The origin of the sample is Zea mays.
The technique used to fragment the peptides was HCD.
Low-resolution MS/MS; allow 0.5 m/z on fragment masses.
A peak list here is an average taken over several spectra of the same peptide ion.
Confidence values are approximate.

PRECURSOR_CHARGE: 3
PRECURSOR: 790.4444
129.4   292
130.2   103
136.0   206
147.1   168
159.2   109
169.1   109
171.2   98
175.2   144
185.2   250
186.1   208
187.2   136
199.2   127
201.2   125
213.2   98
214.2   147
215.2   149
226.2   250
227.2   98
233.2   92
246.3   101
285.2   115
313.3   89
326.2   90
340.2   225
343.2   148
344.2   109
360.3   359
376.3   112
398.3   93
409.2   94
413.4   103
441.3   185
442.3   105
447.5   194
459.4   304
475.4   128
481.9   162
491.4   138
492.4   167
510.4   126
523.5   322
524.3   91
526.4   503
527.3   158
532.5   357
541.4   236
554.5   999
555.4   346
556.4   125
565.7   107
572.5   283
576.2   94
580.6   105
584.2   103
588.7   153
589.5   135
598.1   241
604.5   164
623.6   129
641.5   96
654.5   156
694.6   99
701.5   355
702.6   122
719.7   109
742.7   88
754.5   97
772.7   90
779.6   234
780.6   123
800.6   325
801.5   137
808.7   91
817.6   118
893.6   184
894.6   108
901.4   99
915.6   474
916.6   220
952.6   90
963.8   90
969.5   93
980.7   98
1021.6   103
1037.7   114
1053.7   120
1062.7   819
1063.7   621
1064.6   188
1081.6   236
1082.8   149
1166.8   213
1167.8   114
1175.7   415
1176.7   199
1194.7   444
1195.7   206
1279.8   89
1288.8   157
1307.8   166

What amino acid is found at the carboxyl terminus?
Residue: lysine (K).

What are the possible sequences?
RVGQIPQNSTLIFDVELVNVK
Posterior probability: 99%

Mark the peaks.
- y(1), 147.1
- y(2), 246.3
- y(3), 360.3
- y(4), 459.4
- y(5), 572.5
- y(6), 701.5
- y(7), 800.6
- y(8), 915.6
- y(9), 1062.7
- y(10), 1175.7
- y(11), 1288.8
- b(3), 313.3
- b(4), 441.3
- b(5), 554.5
- b(7), 779.6
- b(8), 893.6
- b(8)++, 447.5
- b(9), 980.7
- b(10), 1081.6
- b(10)++, 541.4
- b(11), 1194.7
- b(11)++, 598.1
- b(12), 1307.8
- b(12)++, 654.5
- y(3)-NH3, 343.2
- a(5), 526.4
- a(9), 952.6
- b(5) iso1, 555.4
- y(6) iso1, 702.6
- b(7) iso1, 780.6
- y(7) iso1, 801.5
- b(8) iso1, 894.6
- y(8) iso1, 916.6
- y(9) iso1, 1063.7
- b(10) iso1, 1082.8
- b(11) iso1, 1195.7

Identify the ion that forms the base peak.
The signal at m/z 554.5 corresponds to b(5), namely the first 5 residues (RVGQI), charge 1+.

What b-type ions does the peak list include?
b3, b4, b5, b7, b8, b9, b10, b11 and b12.

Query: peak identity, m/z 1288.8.
You are looking at y(11) at m/z 1288.8, which corresponds to the last 11 residues (LIFDVELVNVK), charge 1+.